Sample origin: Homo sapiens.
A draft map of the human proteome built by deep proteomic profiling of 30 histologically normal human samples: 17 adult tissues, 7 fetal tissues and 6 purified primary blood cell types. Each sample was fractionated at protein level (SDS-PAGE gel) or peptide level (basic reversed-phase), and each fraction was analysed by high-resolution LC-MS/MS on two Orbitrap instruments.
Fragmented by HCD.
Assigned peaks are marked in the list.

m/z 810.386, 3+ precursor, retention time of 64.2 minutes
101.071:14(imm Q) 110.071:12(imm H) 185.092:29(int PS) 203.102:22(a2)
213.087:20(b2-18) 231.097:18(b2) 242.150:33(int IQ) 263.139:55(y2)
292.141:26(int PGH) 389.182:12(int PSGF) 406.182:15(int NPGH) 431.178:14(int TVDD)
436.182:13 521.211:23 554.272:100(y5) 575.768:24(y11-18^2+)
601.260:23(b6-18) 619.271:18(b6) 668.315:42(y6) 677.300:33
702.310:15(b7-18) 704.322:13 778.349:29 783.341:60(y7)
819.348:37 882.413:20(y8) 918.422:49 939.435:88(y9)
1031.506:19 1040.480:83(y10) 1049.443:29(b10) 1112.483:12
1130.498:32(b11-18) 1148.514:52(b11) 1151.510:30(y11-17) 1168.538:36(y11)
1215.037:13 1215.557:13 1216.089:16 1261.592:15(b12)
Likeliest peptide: ETPSGFTVDDVIQTGVDNPGHPF
Certainty: confident
Formula: C107H157N27O38
Explained intensity: 78%
Backbone bonds with an ion: 12 of 22
From protein: Creatine kinase M-type (CKM, P06732)
Organism: Homo sapiens
Neutral mass: 2428.136 Da